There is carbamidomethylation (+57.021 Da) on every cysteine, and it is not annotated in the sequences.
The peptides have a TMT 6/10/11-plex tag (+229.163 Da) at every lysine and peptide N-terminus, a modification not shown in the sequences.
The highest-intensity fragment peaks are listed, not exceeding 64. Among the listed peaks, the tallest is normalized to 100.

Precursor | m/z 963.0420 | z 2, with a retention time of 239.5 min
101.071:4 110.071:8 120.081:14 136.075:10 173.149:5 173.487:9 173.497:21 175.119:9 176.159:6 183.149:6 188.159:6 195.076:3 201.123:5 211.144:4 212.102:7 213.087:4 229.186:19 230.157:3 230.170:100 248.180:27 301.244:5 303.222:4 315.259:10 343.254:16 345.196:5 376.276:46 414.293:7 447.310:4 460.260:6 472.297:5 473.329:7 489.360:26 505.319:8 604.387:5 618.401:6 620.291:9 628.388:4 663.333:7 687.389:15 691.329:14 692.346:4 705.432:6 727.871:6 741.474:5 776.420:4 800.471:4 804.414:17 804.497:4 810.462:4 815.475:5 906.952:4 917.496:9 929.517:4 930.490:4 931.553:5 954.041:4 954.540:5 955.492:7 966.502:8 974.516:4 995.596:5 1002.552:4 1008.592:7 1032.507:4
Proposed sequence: TECALLGFVTDLK
Confidence in the match: 0.99
PTMs: only the fixed ones | Precursor error: -2.6 ppm | Bonds covered: 11 of 12 | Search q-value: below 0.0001
Assigned peaks:
101.071 4 ?
110.071 8 ?
120.081 14 immonium F
136.075 10 ?
173.149 5 ?
173.487 9 ?
173.497 21 ?
175.119 9 ?
176.159 6 ?
183.149 6 ?
188.159 6 ?
195.076 3 ?
201.123 5 ?
211.144 4 ?
212.102 7 ?
213.087 4 ?
229.186 19 ?
230.157 3 ?
230.170 100 cleaved tag
248.180 27 ?
301.244 5 ?
303.222 4 a1
315.259 10 ?
343.254 16 ?
345.196 5 ?
376.276 46 y1
414.293 7 ?
447.310 4 ?
460.260 6 b2
472.297 5 ?
473.329 7 ?
489.360 26 y2
505.319 8 ?
604.387 5 y3
618.401 6 ?
620.291 9 b3
628.388 4 ?
663.333 7 a4
687.389 15 ?
691.329 14 b4
692.346 4 ?
705.432 6 y4
727.871 6 ?
741.474 5 ?
776.420 4 a5
800.471 4 ?
804.414 17 b5
804.497 4 y5
810.462 4 ?
815.475 5 ?
906.952 4 ?
917.496 9 b6
929.517 4 ?
930.490 4 ?
931.553 5 ?
954.041 4 parent-18(2+)
954.540 5 parent-17(2+)
955.492 7 ?
966.502 8 ?
974.516 4 b7
995.596 5 ?
1002.552 4 ?
1008.592 7 y7
1032.507 4 ?

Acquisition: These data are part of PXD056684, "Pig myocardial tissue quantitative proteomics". Sample: Sus scrofa domesticus. Experimental condition: strain: Large White; material: myocardial tissue. The digestion used trypsin. Instrument: Orbitrap Fusion, HCD.